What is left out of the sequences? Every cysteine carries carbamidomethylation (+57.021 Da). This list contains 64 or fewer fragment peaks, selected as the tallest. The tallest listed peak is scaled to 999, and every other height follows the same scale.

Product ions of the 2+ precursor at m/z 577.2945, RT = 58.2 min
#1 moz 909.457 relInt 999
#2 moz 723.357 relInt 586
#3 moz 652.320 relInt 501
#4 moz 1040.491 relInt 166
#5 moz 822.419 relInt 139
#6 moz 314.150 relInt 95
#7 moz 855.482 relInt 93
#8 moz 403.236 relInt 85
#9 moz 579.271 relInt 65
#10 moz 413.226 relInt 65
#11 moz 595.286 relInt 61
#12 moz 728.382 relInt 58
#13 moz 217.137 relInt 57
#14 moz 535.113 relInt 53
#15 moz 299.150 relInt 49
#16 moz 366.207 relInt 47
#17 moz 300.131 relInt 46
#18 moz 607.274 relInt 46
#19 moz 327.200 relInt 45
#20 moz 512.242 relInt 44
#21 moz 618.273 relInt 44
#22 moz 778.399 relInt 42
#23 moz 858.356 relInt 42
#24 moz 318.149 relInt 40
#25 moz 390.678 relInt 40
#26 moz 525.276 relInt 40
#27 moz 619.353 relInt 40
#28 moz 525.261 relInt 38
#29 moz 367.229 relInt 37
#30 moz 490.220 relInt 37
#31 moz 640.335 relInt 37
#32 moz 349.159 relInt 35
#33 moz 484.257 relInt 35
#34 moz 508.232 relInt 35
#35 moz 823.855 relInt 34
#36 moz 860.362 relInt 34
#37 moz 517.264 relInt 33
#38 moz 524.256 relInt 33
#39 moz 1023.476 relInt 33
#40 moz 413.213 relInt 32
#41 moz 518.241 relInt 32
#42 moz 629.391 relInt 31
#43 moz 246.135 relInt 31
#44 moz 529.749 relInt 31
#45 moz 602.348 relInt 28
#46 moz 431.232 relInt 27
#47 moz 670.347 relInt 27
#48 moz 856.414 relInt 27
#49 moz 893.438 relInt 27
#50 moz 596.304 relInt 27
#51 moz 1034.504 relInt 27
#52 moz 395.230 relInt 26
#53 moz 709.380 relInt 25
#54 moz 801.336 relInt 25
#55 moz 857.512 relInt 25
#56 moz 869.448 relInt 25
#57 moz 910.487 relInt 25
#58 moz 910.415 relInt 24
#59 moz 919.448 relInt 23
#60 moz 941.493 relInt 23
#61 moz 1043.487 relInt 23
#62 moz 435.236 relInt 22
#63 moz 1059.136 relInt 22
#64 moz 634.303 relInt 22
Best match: IMSVAGAYWR
Certainty: 99%
Runners-up: nothing close
Modified residues: none
Chemical formula: C53H80N14O13S
Explained intensity: 61%
Cleavages seen: 6 of 9
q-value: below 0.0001
Source protein: Threonine--tRNA ligase (thrS, A5FP01)
Stretches of unproven order: G6-A7, Y8-R10
Matched peaks:
217.137 a2
314.150 b3-H2O
318.149 y5-NH3^2
403.236 a4
431.232 b4
484.257 b5-H2O
512.242 y9-NH3^2
524.256 y3
652.320 y5
723.357 y6
822.419 y7
909.457 y8
1023.476 y9-NH3
1040.491 y9

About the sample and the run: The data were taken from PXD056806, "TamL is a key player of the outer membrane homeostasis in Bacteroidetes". Source species: Flavobacterium johnsoniae. The sample: medium: CYE medium. Digestion was done with trypsin. Tandem mass spectra were obtained on timsTOF Pro.